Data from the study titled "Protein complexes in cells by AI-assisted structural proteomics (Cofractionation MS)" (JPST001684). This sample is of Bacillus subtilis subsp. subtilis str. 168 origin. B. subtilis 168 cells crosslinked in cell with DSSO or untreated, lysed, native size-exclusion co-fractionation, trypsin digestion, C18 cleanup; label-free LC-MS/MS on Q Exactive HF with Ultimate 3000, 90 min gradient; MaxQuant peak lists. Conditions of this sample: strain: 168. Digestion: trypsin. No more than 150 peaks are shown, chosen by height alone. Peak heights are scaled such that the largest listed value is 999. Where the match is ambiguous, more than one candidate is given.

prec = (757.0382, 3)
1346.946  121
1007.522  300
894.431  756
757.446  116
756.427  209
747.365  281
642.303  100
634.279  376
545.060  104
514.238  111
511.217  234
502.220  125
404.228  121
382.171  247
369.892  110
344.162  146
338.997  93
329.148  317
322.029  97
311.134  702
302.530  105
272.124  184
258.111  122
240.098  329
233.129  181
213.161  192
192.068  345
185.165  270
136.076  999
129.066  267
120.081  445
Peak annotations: {"136.076": "imm Y", "894.431": "y7", "311.134": "b3-H2O", "120.081": "imm F", "634.279": "y5", "240.098": "b2-H2O", "329.148": "b3", "1007.522": "y8", "747.365": "y6", "382.171": "b4-H2O", "511.217": "b5-H2O", "272.124": "internal-AAE", "502.220": "y4-NH3", "258.111": "b2", "404.228": "y3", "642.303": "b6"}
Likeliest peptide: EQAAELPYTGTTLFIDDQTR
Reliability: fairly high, 90%
Modified residues: none | Calculated mass: 2268.0910 Da | Share of listed intensity explained: 70% | Bond coverage: 8 of 19 | Protein: Surfactin synthase subunit 3 (srfAC, Q08787) | Location: 573-592 | Measured neutral mass: 2268.093 Da | Order taken from the database: E1-Q2, A4-L6, P7-T12, Q18-R20